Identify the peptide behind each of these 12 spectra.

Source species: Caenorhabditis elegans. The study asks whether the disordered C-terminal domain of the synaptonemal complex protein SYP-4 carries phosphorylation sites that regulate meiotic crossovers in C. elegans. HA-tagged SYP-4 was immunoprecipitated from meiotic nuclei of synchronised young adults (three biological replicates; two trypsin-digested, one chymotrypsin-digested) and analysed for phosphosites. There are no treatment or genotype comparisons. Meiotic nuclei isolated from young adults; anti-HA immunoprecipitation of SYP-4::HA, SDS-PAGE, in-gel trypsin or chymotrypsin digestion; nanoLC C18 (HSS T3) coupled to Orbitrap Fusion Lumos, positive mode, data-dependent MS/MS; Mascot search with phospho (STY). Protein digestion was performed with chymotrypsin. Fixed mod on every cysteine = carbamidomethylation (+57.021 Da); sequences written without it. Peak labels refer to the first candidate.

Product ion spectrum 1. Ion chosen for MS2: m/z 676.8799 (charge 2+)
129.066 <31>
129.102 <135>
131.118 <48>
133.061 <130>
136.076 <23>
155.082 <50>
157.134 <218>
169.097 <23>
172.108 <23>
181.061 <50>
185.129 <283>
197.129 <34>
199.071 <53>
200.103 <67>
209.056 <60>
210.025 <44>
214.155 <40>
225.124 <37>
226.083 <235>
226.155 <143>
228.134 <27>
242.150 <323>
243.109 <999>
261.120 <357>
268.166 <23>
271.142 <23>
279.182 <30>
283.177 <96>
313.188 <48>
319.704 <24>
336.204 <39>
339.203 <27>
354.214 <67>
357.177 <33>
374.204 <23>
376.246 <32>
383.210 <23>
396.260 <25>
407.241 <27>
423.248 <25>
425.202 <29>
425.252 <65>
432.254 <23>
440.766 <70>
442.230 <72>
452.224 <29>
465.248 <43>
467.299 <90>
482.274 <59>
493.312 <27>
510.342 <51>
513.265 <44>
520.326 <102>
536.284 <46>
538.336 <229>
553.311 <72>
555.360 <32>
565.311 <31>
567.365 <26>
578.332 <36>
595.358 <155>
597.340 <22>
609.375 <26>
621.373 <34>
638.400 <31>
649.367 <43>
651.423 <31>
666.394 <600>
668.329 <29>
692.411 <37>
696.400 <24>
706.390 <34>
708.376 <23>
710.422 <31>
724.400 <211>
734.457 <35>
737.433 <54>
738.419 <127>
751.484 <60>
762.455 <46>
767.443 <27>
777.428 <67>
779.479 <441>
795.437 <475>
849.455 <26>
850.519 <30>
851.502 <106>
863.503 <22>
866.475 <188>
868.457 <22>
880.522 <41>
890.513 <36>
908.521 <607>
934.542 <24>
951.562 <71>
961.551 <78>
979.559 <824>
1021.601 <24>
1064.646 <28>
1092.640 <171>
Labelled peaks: y1 +N (133.061); y2 +Q (261.120); y3 +I (374.204); b2 +IA (185.129); b3 +G (242.150); b4 +P (339.203); b5 +K (467.299); b6 +A (538.336); b7 +Q (666.394); b8 +I (779.479); b9 +E (908.521); b10 +A (979.559); b11 +I (1092.640); y2-H2O (243.109); y3-NH3 (357.177); y8-H2O (868.457); b6-H2O (520.326); b7-NH3 (649.367); b8-NH3 (762.455); b9-H2O (890.513); b10-H2O (961.551); a2 (157.134); a3 (214.155); a6 (510.342); a7 (638.400); a8 (751.484); a9 (880.522); a10 (951.562); a11 (1064.646); AG internal (129.066); GP internal (155.082); AQ-CO internal (172.108); AQ internal (200.103); PK internal (226.155); GPK internal (283.177); AQI internal (313.188); AGPK internal (354.214); PKAQ internal (425.252); AQIE internal (442.230)
Best candidate: IAGPKAQIEAIQN
How sure: 0.99
Other possibilities: n/a
Formula: C59H101N17O19
Measured neutral mass: 1351.745 Da

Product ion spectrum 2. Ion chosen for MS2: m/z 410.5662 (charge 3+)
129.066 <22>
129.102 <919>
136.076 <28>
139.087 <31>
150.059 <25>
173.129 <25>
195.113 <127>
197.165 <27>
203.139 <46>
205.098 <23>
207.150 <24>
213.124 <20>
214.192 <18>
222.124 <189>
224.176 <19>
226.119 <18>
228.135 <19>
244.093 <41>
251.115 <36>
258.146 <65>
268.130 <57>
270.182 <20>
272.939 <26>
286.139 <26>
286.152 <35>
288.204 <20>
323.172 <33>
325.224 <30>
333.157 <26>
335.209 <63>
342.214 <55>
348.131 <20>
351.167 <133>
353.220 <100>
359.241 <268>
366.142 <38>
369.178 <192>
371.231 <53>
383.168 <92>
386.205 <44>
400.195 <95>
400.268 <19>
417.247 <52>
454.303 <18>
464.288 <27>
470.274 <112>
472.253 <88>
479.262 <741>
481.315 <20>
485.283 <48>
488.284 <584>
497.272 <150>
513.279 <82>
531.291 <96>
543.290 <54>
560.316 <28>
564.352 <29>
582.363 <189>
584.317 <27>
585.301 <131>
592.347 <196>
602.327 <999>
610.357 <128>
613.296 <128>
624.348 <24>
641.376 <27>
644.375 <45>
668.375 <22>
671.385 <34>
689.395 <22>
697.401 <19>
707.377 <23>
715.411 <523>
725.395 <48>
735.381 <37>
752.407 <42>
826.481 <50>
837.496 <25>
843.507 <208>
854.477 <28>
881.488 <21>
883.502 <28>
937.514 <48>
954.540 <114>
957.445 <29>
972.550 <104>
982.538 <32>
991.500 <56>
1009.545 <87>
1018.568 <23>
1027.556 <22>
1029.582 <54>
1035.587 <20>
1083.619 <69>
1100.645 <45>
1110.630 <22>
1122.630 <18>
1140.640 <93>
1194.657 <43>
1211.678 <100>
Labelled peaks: y2 +LA (203.139); y3 +R (359.241); y4 +E (488.284); y5 +N (602.327); y6 +L (715.411); y7 +K (843.507); y8 +E (972.550); y9 +K (1100.645); b2 +EK (258.146); b8 (1027.556); b9 +L (1140.640); y3-NH3 (342.214); y4-H2O (470.274); y5-H2O (584.317); y5-NH3 (585.301); y6-H2O (697.401); y7-NH3 (826.481); y8-H2O (954.540); y9-NH3 (1083.619); b3-H2O (369.178); b4-H2O (497.272); b5-H2O (610.357); b8-H2O (1009.545); b9-H2O (1122.630); LN internal (228.135); NE internal (244.093); ER internal (286.152); EKL-H2O internal (353.220); EKL internal (371.231); NER internal (400.195); LNER internal (513.279)
Best candidate: EKEKLNERLA
How sure: 0.99
Other possibilities: n/a
Formula: C52H92N16O18
Measured neutral mass: 1228.677 Da

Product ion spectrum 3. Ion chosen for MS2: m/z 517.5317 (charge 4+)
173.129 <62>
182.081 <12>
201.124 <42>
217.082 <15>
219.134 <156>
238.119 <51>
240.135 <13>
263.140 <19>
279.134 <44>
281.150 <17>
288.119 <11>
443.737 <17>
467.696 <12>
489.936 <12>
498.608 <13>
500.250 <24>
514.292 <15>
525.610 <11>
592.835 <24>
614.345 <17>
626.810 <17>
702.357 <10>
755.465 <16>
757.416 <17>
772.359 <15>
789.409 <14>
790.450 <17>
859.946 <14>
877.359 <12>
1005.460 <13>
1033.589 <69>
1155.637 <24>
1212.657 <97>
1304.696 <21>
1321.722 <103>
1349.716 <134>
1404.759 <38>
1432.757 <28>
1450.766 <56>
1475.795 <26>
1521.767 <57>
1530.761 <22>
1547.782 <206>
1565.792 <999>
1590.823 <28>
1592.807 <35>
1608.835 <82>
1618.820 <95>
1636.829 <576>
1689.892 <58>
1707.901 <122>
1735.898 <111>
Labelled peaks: y2 +SL (219.134); b6 (755.465); b9^2 +NSA (514.292); b10 +Q (1155.637); b11 +G (1212.657); b12 +H (1349.716); b13 +T (1450.766); b14 +D (1565.792); b15 +A (1636.829); b16 +V (1735.898); y2-H2O (201.124); b13-H2O (1432.757); b14-H2O (1547.782); b15-H2O (1618.820); b16-NH3^2 (859.946); a12 (1321.722); a15 (1608.835); a16 (1707.901); TD internal (217.082); TDA internal (288.119)
Best candidate: ARKKRDNSAQGHTDAVISL
How sure: 0.99
Other possibilities: n/a
Formula: C85H147N31O29
Measured neutral mass: 2066.098 Da

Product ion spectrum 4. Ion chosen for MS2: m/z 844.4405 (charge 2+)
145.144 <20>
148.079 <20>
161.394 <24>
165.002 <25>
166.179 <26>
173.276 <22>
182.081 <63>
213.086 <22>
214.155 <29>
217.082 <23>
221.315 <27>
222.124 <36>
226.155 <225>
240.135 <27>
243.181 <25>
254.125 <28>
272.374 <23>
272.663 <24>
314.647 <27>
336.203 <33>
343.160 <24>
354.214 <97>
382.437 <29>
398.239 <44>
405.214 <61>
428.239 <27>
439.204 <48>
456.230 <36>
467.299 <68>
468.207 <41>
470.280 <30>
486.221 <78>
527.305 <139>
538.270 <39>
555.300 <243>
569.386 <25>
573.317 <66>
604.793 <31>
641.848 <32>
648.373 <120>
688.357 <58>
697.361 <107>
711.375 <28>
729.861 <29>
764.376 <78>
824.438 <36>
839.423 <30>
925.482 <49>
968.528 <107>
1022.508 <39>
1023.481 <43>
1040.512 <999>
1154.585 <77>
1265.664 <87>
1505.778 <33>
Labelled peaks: y1 +Y (182.081); y5 (648.373); b4 (456.230); b5 +V (555.300); b8 +PTA (824.438); b9 +T (925.482); b10 +D (1040.512); b12 +PK (1265.664); b13^2 +Q (697.361); y3-H2O (405.214); b2-NH3 (254.125); b4-NH3 (439.204); b5-NH3 (538.270); b10-H2O (1022.508); b10-NH3 (1023.481); b13-H2O^2 (688.357); a4 (428.239); a5 (527.305); DP internal (213.086); TD internal (217.082); PK internal (226.155); PKQ internal (354.214); PKQL internal (467.299); PTATD internal (486.221)
Best candidate: NRNAVPTATDPKQLY
How sure: 0.99
Other possibilities: n/a
Formula: C73H118N22O24
Measured neutral mass: 1686.866 Da

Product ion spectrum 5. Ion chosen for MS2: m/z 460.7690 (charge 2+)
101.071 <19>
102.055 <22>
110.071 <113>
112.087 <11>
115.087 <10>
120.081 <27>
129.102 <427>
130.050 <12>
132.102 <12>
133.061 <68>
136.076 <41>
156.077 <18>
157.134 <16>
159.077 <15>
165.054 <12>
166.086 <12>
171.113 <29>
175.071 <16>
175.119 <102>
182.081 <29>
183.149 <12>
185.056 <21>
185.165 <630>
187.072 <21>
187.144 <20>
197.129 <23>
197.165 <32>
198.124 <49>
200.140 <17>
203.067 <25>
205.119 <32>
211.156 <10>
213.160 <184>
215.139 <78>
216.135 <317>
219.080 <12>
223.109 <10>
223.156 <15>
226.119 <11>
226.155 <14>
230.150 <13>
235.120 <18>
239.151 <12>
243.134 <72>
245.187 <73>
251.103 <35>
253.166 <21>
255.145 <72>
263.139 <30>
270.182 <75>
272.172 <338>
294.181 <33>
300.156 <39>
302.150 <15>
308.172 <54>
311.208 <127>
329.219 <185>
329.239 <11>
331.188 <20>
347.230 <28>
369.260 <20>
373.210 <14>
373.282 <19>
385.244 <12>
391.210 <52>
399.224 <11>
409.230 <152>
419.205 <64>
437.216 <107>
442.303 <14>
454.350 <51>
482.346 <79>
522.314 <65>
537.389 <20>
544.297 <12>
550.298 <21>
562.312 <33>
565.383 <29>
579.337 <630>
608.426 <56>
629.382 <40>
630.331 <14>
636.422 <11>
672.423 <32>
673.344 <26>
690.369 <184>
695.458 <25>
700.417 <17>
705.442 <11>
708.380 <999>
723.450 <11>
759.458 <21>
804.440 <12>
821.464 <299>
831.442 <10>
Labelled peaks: y1 +R (175.119); y2 +P (272.172); y3 +H (409.230); y4 +L (522.314); y5 +G (579.337); y6 +E (708.380); y7 +L (821.464); b2 +VL (213.160); b4 +EG (399.224); y2-NH3 (255.145); y5-NH3 (562.312); y6-H2O (690.369); y7-NH3 (804.440); a2 (185.165); EG-CO internal (159.077); GL internal (171.113); EG internal (187.072); LE-CO internal (215.139); HP internal (235.120); LE internal (243.134); LEG internal (300.156); GLH internal (308.172); EGLH internal (437.216); immonium E (102.055); immonium H (110.071); immonium R-NH3 (112.087)
Best candidate: VLEGLHPR
How sure: 0.99
Other possibilities: n/a
Formula: C41H69N13O11
Measured neutral mass: 919.523 Da

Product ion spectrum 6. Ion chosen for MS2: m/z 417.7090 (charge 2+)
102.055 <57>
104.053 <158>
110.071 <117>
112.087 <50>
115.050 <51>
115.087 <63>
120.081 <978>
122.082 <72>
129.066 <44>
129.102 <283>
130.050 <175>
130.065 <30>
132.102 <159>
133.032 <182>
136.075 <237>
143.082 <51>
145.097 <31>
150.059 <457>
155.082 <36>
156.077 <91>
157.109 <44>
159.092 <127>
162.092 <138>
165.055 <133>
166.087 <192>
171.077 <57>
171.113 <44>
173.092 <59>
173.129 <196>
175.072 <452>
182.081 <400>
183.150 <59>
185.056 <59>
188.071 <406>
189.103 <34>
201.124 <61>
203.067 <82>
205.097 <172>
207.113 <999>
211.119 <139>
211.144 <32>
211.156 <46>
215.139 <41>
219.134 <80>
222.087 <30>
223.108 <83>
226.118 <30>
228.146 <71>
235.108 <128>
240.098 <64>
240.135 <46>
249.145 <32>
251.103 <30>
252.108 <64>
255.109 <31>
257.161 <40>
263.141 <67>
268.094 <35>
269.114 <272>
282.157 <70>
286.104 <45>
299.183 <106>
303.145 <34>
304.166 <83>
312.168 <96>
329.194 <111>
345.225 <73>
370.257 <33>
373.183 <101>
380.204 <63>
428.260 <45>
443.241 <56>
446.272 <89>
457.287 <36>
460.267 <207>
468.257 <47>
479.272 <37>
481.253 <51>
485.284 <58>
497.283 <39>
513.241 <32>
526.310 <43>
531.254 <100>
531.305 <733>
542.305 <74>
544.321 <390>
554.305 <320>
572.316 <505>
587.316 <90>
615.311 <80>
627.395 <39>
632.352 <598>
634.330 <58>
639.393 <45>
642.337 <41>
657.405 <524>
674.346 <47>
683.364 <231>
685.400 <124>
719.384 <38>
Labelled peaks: y1 +W (205.097); y2 +V (304.166); y3 +R (460.267); y4 +A (531.305); y5 +T (632.352); y6 +S (719.384); b2 +DS (203.067); b5 +TAR (531.254); y3-NH3 (443.241); b2-H2O (185.056); b3-H2O (286.104); b5-H2O (513.241); a2 (175.072); immonium R-NH3 (112.087); immonium W (159.092)
Best candidate: DSTARVW
How sure: 0.99
Other possibilities: n/a
Formula: C36H55N11O12
Measured neutral mass: 833.403 Da

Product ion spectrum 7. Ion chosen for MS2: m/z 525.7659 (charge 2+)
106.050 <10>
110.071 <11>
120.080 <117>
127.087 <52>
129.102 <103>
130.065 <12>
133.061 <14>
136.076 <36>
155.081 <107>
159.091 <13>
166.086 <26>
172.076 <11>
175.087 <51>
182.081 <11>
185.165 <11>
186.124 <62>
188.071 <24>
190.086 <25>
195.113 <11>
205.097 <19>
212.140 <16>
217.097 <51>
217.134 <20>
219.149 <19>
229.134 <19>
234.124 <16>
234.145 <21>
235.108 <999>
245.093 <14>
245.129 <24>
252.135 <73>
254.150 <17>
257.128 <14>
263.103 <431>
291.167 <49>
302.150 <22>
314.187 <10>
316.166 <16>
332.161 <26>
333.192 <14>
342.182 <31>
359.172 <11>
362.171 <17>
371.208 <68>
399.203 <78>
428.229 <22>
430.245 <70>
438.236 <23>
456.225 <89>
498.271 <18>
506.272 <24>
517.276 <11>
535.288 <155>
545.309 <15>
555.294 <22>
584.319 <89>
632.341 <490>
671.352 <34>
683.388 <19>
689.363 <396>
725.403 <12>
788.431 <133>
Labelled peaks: y1 +S (106.050); y2 +K (234.145); y3 +G (291.167); y4 +F (438.236); y5 +P (535.288); y6 +P (632.341); y7 +G (689.363); y8 +V (788.431); b2 +DF (263.103); b3 +V (362.171); y5-H2O (517.276); y7-H2O (671.352); b2-H2O (245.093); a2 (235.108); GP-CO internal (127.087); GP internal (155.081); GK internal (186.124); PP internal (195.113); FG internal (205.097); PF-CO internal (217.134); PF internal (245.129); GPP internal (252.135); VGP internal (254.150); PFG internal (302.150); FGK internal (333.192); PPF internal (342.182); GPPF internal (399.203); PFGK internal (430.245); immonium F (120.080)
Best candidate: DFVGPPFGKS
How sure: 0.99
Other possibilities: n/a
Formula: C50H71N11O14
Measured neutral mass: 1049.517 Da

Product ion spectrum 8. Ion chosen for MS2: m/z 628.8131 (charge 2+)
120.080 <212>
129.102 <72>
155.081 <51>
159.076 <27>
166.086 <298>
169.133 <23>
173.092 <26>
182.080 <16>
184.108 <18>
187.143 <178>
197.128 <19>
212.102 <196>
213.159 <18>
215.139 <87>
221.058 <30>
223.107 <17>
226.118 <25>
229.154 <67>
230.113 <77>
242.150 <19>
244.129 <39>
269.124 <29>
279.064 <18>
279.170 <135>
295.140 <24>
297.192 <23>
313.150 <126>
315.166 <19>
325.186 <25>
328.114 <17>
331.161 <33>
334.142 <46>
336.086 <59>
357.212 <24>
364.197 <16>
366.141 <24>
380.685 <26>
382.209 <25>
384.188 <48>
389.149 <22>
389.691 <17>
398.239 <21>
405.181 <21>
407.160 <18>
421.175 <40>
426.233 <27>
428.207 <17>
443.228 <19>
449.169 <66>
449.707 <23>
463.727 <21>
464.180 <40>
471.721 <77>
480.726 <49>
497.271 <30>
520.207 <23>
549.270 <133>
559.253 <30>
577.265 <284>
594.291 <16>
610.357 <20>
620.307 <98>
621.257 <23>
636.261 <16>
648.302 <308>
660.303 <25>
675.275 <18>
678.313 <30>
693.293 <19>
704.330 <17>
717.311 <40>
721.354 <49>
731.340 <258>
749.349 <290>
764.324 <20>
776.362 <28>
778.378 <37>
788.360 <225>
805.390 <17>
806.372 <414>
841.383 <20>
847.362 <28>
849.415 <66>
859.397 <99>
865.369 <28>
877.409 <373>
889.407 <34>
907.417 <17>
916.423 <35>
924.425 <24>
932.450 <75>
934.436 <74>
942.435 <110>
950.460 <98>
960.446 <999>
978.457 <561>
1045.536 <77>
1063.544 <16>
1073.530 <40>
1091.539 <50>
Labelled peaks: y1 +F (166.086); y2 +I (279.170); b2 +KD (244.129); b3 +M[+31.9898] (407.160); b4 +G (464.180); b5 +I (577.265); b6 +A (648.302); b7 +T (749.349); b8 +G (806.372); b9 +A (877.409); b10 +T (978.457); b11 +I (1091.539); b2-H2O (226.118); b3-H2O (389.149); b5-H2O (559.253); b7-H2O (731.340); b8-H2O (788.360); b9-H2O (859.397); b10-H2O (960.446); b10-H2O^2 (480.726); b11-H2O (1073.530); a5 (549.270); a6 (620.307); a7 (721.354); a8 (778.378); a9 (849.415); a10 (950.460); a11 (1063.544); AT-H2O internal (155.081); TG internal (159.076); AT internal (173.092); TI-CO internal (187.143); TI-H2O internal (197.128); ATG-H2O internal (212.102); TI internal (215.139); M[+31.9898]G internal (221.058); ATG internal (230.113); GIA internal (242.150); DM[+31.9898] internal (279.064); TGAT internal (331.161); M[+31.9898]GI internal (334.142); DM[+31.9898]G internal (336.086); M[+31.9898]GIA internal (405.181); DM[+31.9898]GI internal (449.169); immonium F (120.080)
Best candidate: KDM[+31.9898]GIATGATIF
How sure: 0.90
Other possibilities: n/a
Formula: C54H89N13O19S
Measured neutral mass: 1255.612 Da

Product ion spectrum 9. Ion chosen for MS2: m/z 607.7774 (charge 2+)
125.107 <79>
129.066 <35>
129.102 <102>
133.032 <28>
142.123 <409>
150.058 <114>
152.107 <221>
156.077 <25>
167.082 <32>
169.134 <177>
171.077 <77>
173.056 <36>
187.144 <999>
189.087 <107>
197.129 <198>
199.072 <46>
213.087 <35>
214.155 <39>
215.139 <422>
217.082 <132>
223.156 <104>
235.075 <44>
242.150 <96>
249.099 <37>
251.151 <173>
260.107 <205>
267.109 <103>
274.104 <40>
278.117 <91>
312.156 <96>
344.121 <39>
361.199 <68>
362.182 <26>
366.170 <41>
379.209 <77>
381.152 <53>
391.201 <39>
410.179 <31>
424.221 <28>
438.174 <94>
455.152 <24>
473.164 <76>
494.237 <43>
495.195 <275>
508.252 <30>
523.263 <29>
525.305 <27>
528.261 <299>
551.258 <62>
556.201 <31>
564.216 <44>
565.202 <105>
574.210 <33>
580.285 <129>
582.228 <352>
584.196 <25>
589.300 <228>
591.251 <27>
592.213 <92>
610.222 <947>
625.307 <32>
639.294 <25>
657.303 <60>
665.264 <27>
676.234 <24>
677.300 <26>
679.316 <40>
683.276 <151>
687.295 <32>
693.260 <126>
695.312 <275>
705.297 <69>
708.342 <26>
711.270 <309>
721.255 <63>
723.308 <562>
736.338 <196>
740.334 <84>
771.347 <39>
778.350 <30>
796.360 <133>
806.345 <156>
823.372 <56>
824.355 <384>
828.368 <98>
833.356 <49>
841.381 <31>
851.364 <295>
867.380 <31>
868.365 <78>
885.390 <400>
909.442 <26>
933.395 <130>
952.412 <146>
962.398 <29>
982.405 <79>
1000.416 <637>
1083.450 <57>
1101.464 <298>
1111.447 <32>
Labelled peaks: y1 +M (150.058); y2 +Q (278.117); y3 +I (391.201); y4 +H (528.261); y5 +E (657.303); y6 +N (771.347); y7 +G (828.368); y8 +G (885.390); y9 +D (1000.416); y10 +T (1101.464); b2 +LT (215.139); b7 (687.295); b8 +H (824.355); y2-H2O (260.107); y5-H2O (639.294); y8-H2O (867.380); y8-NH3 (868.365); y9-H2O (982.405); y10-H2O (1083.450); b2-H2O (197.129); b3-H2O (312.156); b8-H2O (806.345); a2 (187.144); a8 (796.360); TDG internal (274.104); DGGN internal (344.121); HIQ internal (379.209); NEH internal (381.152); GNEH internal (438.174); NEHI internal (494.237); EHIQ internal (508.252)
Best candidate: LTDGGNEHIQM
How sure: 0.99
Other possibilities: n/a
Formula: C49H79N15O19S
Measured neutral mass: 1213.540 Da

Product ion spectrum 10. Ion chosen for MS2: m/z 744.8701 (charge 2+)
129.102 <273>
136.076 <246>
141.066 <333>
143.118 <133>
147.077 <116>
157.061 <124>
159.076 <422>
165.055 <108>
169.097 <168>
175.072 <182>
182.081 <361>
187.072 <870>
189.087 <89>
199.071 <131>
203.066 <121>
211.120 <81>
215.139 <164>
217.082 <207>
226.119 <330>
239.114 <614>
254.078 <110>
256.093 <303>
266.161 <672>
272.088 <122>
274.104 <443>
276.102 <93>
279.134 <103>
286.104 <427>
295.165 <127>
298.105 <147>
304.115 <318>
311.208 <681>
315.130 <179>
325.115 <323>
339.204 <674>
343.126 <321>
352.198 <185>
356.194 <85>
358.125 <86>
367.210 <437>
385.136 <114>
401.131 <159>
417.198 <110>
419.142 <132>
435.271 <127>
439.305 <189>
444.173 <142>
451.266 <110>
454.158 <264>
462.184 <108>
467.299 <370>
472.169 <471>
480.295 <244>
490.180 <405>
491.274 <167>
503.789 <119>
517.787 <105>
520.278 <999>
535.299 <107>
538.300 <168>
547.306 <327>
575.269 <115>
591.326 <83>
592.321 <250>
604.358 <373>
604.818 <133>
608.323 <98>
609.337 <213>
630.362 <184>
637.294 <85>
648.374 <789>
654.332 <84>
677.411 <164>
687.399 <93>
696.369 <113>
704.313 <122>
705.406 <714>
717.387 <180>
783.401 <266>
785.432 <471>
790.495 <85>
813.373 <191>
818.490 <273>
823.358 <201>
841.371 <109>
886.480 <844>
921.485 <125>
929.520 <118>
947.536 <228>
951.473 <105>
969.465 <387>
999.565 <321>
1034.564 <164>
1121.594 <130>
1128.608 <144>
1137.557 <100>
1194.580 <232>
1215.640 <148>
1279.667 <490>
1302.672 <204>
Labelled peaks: y1 +Y (182.081); y2 +I (295.165); y5 +PAG (520.278); y6 +K (648.374); y7 +H (785.432); y8 +T (886.480); y9 +I (999.565); y10 +E (1128.608); y11 +S (1215.640); y11^2 (608.323); y12 +S (1302.672); b2 +AD (187.072); b3 +S (274.104); b5 +SE (490.180); b7 +IT (704.313); b8 +H (841.371); b9 +K (969.465); b11 +PA (1137.557); b12 +G (1194.580); b13^2 +I (654.332); b3-H2O (256.093); b4-H2O (343.126); b5-H2O (472.169); b8-H2O (823.358); a2 (159.076); a5 (462.184); a8 (813.373); PAG internal (226.119); SSE-H2O internal (286.104); SSE internal (304.115); PAGI internal (339.204); ITH internal (352.198); THK internal (367.210); SSEI internal (417.198); DSSE internal (419.142); ITHK internal (480.295); immonium Y (136.076)
Best candidate: ADSSEITHKPAGIY
How sure: 0.99
Other possibilities: n/a
Formula: C65H101N17O23
Measured neutral mass: 1487.726 Da

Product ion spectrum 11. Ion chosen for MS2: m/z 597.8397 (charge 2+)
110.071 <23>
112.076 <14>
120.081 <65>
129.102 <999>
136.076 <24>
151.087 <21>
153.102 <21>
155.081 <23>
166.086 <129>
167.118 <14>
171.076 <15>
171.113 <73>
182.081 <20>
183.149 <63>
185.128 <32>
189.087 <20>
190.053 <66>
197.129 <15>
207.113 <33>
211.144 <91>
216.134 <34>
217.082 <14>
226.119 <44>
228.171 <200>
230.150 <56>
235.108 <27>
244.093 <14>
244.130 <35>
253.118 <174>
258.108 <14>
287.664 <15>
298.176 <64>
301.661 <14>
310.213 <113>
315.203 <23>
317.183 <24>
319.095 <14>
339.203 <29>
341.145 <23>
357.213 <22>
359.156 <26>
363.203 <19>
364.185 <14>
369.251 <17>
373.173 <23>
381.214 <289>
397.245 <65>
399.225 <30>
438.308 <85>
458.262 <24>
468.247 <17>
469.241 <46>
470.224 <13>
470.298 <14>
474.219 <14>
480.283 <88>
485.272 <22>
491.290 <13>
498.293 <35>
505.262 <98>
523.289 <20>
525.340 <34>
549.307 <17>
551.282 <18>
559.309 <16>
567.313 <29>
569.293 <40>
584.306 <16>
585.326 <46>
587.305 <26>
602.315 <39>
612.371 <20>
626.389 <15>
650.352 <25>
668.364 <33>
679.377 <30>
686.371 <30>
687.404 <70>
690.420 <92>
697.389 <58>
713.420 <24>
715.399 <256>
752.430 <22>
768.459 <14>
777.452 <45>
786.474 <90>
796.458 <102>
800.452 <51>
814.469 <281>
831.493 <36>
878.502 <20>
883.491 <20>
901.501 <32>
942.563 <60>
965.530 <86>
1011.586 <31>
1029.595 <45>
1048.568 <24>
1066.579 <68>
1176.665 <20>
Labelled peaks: y1 +F (166.086); y2 +S (253.118); y3 +K (381.214); y4 +V (480.283); y6 +PI (690.420); y7 +S (777.452); y8 +T (878.502); y9 +S (965.530); y10 +T (1066.579); b2 +KT (230.150); b3 +S (317.183); b5 +TS (505.262); b6 +P (602.315); b6^2 (301.661); b7 +I (715.399); b8 +V (814.469); b9 +K (942.563); b10 +S (1029.595); y2-H2O (235.108); y3-H2O (363.203); y3-NH3 (364.185); y10-H2O (1048.568); b5-H2O^2 (244.130); b6-H2O (584.306); b7-H2O (697.389); b8-H2O (796.458); b8-NH3^2 (399.225); b10-H2O (1011.586); a7 (687.404); a8 (786.474); TS-H2O internal (171.076); PI-CO internal (183.149); TS internal (189.087); PI internal (211.144); KS internal (216.134); VK internal (228.171); SPI internal (298.176); PIV internal (310.213); VKS internal (315.203); STSP internal (373.173); SPIV internal (397.245); PIVK internal (438.308); PIVKS internal (525.340); immonium F (120.081)
Best candidate: KTSTSPIVKSF
How sure: 0.99
Other possibilities: n/a
Formula: C54H91N13O17
Measured neutral mass: 1193.665 Da

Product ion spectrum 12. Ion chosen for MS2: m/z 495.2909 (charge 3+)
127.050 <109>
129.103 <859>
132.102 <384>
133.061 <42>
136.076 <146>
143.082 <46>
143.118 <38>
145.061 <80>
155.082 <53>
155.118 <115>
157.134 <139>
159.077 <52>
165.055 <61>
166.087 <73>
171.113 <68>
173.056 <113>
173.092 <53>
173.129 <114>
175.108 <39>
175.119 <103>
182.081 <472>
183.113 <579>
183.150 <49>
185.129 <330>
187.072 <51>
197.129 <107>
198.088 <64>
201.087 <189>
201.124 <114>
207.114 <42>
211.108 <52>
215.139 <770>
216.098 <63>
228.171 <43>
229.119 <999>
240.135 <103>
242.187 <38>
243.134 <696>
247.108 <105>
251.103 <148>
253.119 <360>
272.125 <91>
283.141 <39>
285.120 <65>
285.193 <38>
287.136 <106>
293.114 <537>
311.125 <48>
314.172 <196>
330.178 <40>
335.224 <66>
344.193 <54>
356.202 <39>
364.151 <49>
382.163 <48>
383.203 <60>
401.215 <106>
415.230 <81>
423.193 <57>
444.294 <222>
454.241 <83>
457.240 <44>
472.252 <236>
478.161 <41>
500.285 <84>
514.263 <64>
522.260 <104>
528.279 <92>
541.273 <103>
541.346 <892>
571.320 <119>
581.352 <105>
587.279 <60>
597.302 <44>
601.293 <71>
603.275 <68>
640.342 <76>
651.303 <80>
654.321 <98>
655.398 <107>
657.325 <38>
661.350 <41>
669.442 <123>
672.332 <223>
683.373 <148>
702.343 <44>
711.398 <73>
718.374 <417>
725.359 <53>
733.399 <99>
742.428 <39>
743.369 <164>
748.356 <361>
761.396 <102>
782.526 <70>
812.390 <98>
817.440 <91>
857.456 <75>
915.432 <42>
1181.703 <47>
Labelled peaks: y1 +R (175.119); y4 +GVI (444.294); y5 +P (541.346); y6 +K (669.442); y6^2 (335.224); y7 +I (782.526); y11 (1181.703); y12^2 +K (655.398); b6 (603.275); b7 +V (702.343); b3-H2O^2 (143.082); b4-H2O^2 (207.114)
Best candidate: SSKQGDVIKPGVIR
How sure: 0.90
Other possibilities: n/a
Formula: C64H114N20O20
Measured neutral mass: 1482.851 Da